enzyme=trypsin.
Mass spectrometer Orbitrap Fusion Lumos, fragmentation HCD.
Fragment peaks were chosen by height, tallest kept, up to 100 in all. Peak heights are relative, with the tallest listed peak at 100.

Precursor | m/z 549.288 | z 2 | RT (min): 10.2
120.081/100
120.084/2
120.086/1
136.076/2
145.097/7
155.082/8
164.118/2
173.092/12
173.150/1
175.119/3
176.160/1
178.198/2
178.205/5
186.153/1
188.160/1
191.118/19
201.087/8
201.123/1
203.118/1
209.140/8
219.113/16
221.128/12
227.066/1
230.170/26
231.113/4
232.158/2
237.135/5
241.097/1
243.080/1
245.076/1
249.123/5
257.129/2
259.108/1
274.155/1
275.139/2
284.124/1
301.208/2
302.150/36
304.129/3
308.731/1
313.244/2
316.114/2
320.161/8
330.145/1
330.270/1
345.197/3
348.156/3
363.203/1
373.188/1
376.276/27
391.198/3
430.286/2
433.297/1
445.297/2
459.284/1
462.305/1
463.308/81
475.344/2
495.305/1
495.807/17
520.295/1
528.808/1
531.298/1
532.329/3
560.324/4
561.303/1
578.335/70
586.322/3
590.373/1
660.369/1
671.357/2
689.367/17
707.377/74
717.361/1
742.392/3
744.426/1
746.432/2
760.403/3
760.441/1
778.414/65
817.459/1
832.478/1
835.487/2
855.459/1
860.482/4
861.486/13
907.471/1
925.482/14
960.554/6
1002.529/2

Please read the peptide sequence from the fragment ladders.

The uncharged mass of the precursor at m/z 549.288 (2+) is 1096.561 Da.

y-ion series, C-terminus onward, starting at 19.018 (water plus a proton):
y1 376.276: +357.258 = K(+229.16)
y2 463.308: +87.032 = S
y3 578.335: +115.027 = D
y4 707.377: +129.042 = E
y5 778.414: +71.037 = A
y6 925.482: +147.068 = F
Intact peptide (MH+) less the final y ion: 172.09 = a gap (could be A + T, in either order)

b series read N-terminus first; origin at a proton (1.007):
b2 173.092: +172.085 = a gap (could be A + T, in either order)
b3 320.161: +147.069 = F
b4 391.198: +71.037 = A

The steps fix {172.085}FAEDSK(+229.16), where a mass stands for residues that they leave open.

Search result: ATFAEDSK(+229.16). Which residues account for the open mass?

AT accounts for the 172.085 gap (calc. 172.085).
The peptide's calculated mass is 1096.560 Da.

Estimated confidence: firm
Assignments:
120.081  Imm-F
145.097  a2
155.082  b2-H2O
173.092  b2
191.118  FA-CO internal
201.087  AE internal
219.113  FA internal
221.128  TF-CO internal
227.066  ED-H2O internal
230.170  intact tag
231.113  TF-H2O internal
245.076  ED internal
249.123  TF internal
302.150  b3-H2O
316.114  AED internal
320.161  b3
330.145  FAE-H2O internal
348.156  FAE internal
363.203  a4
373.188  b4-H2O
376.276  y1
391.198  b4
445.297  y2-H2O
463.308  y2
560.324  y3-H2O
561.303  y3-NH3
578.335  y3
689.367  y4-H2O
707.377  y4
760.403  y5-H2O
778.414  y5
907.471  y6-H2O
925.482  y6